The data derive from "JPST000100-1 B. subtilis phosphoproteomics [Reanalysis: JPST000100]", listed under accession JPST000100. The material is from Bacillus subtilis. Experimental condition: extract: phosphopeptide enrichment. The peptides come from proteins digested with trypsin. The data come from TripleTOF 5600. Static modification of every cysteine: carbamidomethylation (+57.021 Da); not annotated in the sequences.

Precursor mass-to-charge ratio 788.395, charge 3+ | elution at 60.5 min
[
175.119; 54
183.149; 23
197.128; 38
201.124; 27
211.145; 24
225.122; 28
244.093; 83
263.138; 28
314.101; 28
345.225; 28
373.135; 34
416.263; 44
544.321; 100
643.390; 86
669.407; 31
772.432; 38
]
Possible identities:
- QIEAVYVVTDEDTQEVQAGLR: fairly confident, 90%
Modifications: none; Calculated mass: 2362.1652 Da; Bonds covered: 6 of 20; From protein: Probable cytosol aminopeptidase (pepA, O32106); Location: 149-169; Protein's organism: Bacillus subtilis; Measured neutral mass: 2362.163 Da
What each peak is:
175.119 y1
345.225 y3
416.263 y4
544.321 y5
643.390 y6
772.432 y7
225.122 b2-NH3
201.124 VT internal
263.138 VY internal